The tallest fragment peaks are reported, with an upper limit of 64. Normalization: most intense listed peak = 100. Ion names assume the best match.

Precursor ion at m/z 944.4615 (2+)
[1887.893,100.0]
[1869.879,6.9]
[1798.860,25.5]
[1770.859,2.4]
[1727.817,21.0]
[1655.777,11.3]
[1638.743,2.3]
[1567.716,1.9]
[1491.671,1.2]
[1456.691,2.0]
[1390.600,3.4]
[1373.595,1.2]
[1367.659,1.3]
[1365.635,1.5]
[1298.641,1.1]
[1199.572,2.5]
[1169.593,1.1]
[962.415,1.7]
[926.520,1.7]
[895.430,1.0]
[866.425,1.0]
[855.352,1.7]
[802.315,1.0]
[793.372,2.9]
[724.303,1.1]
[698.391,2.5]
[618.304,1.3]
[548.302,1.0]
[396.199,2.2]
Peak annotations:
* 962.415 = y10
* 698.391 = b6
* 926.520 = b8 +EV
* 1169.593 = b10 +NE
* 1298.641 = b11 +E
* 1456.691 = b13 +GT
* 793.372 = b14(2+) +E
* 1727.817 = b16 +AA
* 1798.860 = b17 +A
* 1770.859 = y17-18
* 1567.716 = b14-18
* 1638.743 = b15-18
* 1887.893 = precursor
Proposed sequence: VHKSFVEVNEEGTEAAAA
Estimated probability: 90%
Mods: none
Formula: C81H126N22O30
Calculated mass: 1886.9010 Da
Error: +3.9 ppm
Intensity explained: 81%
Precursor neutral mass: 1886.908 Da

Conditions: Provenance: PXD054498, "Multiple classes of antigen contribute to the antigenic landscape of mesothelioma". Source species: Homo sapiens. Recorded for this sample: material: pleural effusion cells; clinical group: epithelioid malignant pleural mesothelioma; extract: HLA class I peptides (W6/32 immunoprecipitation). Digestion: none; peptides measured without protease treatment. Instrument | Bruker Daltonics timsTOF series.